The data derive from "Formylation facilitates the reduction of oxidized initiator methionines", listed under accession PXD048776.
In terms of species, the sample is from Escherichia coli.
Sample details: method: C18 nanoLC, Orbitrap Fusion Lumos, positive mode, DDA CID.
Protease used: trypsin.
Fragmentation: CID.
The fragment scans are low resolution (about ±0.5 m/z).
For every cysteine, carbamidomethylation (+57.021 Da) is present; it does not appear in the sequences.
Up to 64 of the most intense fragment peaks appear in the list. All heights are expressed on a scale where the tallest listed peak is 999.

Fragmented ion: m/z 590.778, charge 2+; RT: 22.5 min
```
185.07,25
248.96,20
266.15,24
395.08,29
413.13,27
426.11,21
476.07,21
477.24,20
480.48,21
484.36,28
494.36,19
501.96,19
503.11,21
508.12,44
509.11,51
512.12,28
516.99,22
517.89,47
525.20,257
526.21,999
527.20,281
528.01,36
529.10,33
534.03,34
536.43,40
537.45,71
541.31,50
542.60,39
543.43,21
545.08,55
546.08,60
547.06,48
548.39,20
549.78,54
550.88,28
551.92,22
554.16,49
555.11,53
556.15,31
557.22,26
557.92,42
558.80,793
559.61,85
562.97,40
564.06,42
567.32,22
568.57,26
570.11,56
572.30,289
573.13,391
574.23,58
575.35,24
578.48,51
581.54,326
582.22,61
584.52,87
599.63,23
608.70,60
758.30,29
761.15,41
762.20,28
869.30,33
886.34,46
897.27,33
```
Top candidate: FM[+15.9949]QM[+15.9949]VVEHK - 90%
Calculated mass: 1179.5417 Da
Matched intensity: 9%
Bonds covered: 4 of 8
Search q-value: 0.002
Neutral mass: 1179.541 Da
Order not fixed by the main ion series: F1-Q3, H8-K9
Annotated peaks: y2-H2O = 266.15, y3 = 413.13, y4-H2O = 494.36, b4 = 570.11, parent-H2O²⁺ = 581.54, y6 = 758.30, b7 = 897.27